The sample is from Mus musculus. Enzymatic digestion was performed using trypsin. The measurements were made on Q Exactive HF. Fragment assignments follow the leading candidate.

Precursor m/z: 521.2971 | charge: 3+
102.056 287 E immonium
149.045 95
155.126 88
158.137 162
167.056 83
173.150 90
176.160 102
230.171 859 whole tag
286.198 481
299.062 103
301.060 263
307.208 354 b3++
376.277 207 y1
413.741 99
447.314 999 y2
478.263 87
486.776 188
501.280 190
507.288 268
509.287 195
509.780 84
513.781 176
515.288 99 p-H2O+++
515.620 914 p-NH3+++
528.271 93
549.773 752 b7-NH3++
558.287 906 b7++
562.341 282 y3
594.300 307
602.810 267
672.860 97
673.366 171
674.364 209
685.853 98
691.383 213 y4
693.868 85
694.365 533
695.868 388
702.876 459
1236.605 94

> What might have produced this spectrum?
[TMT6plex]-ARREEEDAK[TMT6plex] [high, 99%]

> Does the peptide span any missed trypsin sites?
2, on the C-terminal side of R2 and R3.

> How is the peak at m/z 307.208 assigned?
That peak, m/z 307.208, is b3++: the first 3 residues (ARR), charge 2+.